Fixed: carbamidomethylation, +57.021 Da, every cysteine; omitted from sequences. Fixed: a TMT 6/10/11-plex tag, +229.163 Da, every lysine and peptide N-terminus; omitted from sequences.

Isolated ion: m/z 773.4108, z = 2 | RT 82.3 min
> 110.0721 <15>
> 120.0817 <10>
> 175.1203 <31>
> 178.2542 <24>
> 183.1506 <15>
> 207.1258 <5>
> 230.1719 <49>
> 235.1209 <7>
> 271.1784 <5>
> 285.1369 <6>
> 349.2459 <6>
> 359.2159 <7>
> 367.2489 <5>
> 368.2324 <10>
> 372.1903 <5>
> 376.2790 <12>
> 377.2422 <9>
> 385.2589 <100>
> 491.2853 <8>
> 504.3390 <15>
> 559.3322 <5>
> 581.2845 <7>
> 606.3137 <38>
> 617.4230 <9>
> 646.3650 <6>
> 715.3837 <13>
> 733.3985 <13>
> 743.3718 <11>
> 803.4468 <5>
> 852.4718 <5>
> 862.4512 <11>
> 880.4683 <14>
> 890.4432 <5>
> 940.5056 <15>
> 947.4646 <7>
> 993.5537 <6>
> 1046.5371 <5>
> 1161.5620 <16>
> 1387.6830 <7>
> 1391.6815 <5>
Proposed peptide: FNDHFGVDPIR (99%)
Chemical formula: C68[13C]4H105N18[15N]O19
Calculated monoisotopic mass: 1544.7939 Da
Mass error: +8.5 ppm
Matched intensity: 68%
Backbone bonds with an ion: 9 of 10
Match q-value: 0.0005
From protein: Penicillin-binding protein 1A (Dhaf_0235, B8G0N4)
Organism: Desulfitobacterium hafniense
Residues whose order the peaks leave open: P9-I10
Fragment matches: [(110.0721, "imm(H)"), (120.0817, "imm(F)"), (175.1203, "y1"), (230.1719, "tag ion"), (271.1784, "y2-NH3"), (285.1369, "internal HF"), (349.2459, "a1"), (367.2489, "y3-H2O"), (368.2324, "y3-NH3"), (377.2422, "b1"), (385.2589, "y3"), (491.2853, "b2"), (581.2845, "b8++"), (606.3137, "b3"), (743.3718, "b4"), (803.4468, "y7"), (862.4512, "a5"), (890.4432, "b5"), (940.5056, "y8"), (947.4646, "b6"), (1046.5371, "b7"), (1161.5620, "b8")]

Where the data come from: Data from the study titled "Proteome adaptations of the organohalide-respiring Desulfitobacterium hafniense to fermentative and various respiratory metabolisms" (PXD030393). The sample was taken from Desulfitobacterium hafniense DCB-2. Conditions of this sample: strain: DCB-2; material: cells; extract: OFF-Gel peptide fraction; fraction: 05. The sample was digested using trypsin. The measurements used Orbitrap Fusion Lumos as the mass spectrometer and HCD for fragmentation.